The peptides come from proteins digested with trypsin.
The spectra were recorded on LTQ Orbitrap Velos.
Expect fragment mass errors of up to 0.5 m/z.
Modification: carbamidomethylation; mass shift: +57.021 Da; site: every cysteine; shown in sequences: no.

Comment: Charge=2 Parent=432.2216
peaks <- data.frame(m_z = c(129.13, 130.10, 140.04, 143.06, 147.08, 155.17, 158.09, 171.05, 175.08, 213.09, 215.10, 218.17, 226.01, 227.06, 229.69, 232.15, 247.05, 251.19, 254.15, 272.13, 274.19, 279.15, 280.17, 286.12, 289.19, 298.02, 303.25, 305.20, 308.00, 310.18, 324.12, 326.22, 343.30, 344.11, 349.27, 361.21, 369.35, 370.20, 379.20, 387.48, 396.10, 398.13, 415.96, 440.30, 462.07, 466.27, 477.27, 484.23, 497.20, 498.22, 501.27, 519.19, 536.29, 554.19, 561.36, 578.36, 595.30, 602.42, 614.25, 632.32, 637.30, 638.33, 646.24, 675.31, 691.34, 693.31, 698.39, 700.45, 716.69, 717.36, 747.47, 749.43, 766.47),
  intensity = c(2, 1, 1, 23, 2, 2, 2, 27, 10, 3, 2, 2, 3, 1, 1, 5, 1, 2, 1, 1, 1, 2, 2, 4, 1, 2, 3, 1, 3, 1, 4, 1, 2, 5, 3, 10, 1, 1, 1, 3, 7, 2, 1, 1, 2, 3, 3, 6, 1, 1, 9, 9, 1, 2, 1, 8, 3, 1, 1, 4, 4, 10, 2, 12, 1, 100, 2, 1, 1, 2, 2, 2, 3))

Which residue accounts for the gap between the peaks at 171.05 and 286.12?
The spacing of 115.07 matches aspartate (D), whose residue mass is 115.03.

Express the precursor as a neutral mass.
862.429 Da [(m/z − 1.00728) × 2].

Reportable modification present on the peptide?
None to report.

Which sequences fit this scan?
AVDTQMAK, probability 99%

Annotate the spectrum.
143.06 a2
171.05 b2
286.12 b3
349.27 y3
477.27 y4
578.36 y5
675.31 y6-H2O
693.31 y6

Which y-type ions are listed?
y3, y4, y5 and y6.

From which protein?
Ras-related protein RAB1A, putative (LdCL_270012700, A0A3Q8IE68), residues 130 to 137 (shared; other genes: 3).

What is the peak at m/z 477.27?
mz=477.27; ion=y4; description=the last 4 residues (QMAK), charge 1+

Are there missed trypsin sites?
No missed cleavages.